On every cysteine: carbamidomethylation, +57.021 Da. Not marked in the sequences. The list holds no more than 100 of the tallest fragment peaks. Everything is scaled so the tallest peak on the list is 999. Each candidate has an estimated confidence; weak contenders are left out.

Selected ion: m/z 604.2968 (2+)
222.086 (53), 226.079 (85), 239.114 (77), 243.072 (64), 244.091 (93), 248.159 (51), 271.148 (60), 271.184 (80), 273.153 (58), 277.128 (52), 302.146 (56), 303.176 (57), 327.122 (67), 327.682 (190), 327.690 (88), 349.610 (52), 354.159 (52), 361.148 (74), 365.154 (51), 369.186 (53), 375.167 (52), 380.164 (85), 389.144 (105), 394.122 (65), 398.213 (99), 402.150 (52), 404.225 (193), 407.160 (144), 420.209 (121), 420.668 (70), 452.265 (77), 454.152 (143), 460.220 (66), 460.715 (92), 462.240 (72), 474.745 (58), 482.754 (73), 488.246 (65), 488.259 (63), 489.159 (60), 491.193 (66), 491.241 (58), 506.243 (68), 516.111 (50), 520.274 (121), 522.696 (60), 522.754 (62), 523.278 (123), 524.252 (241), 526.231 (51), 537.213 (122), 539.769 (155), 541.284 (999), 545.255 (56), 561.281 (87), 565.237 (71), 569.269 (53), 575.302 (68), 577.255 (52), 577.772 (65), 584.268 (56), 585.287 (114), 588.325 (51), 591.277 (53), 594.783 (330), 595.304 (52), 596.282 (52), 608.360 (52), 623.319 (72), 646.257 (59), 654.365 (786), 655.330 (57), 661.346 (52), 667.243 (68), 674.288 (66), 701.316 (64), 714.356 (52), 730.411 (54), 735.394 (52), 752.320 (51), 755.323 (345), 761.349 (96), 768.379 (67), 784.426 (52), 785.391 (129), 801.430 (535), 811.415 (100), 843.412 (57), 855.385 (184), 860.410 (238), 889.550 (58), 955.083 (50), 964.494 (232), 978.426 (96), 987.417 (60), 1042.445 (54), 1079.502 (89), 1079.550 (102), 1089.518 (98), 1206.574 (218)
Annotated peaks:
303.176  y2 +QR
404.225  y3 +T
541.284  y4 +H
271.148  y4²⁺
654.365  y5 +I
327.690  y5²⁺
801.430  y6 +F
964.494  y7 +Y
482.754  y7²⁺
539.769  y8²⁺ +N
244.091  b2 +EN
407.160  b3 +Y
523.278  y4-H2O
524.252  y4-NH3
226.079  b2-H2O
389.144  b3-H2O
561.281  int(YFIH)
Candidate sequences:
#1 ENYFIHTQR: 0.99
Mods: none
Elemental formula: C54H78N16O16
Calculated mass: 1206.5782 Da
Intensity explained: 37%
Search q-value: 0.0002
Order not fixed by the main ion series: Q8-R9

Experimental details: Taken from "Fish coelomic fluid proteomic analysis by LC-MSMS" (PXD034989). Enzyme: trypsin. The mass spectrometer was timsTOF Pro.